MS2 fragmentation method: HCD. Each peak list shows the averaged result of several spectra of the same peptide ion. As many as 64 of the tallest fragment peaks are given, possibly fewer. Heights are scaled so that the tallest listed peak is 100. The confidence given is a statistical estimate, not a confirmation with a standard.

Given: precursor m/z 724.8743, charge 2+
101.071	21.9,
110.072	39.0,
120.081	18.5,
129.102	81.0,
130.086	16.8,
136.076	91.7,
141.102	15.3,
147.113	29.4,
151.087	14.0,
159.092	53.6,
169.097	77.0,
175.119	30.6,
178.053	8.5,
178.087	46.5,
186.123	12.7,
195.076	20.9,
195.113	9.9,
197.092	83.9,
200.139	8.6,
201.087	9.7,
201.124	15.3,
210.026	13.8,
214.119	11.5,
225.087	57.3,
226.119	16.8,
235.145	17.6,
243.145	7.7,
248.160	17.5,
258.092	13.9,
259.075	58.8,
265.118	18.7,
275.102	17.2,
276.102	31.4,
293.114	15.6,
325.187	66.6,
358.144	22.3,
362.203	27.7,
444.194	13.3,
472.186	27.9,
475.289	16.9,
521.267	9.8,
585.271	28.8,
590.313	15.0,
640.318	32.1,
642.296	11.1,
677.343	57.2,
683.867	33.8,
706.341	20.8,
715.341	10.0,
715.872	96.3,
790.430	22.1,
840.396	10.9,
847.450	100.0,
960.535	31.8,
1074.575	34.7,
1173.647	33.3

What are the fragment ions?
- 147.113: y1 +K
- 248.160: y2 +T
- 362.203: y3 +N
- 475.289: y4 +I
- 590.313: y5 +D
- 677.343: y6 +S
- 790.430: y7 +I
- 847.450: y8 +G
- 960.535: y9 +L
- 1074.575: y10 +N
- 1173.647: y11 +V
- 276.102: b2 +QM(+15.99)
- 129.102: y1-H2O
- 130.086: y1-NH3
- 258.092: b2-H2O
- 259.075: b2-NH3
- 358.144: b3-NH3
- 472.186: b4-NH3
- 585.271: b5-NH3
- 642.296: b6-NH3
- 101.071: a1
- 715.872: p-H2O(2+)
- 186.123: internal VN-CO
- 201.124: internal IS
- 214.119: internal VN

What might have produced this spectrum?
{"QM(+15.99)VNLGISDINTK": "99%"}

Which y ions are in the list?
y1, y2, y3, y4, y5, y6, y7, y8, y9, y10 and y11.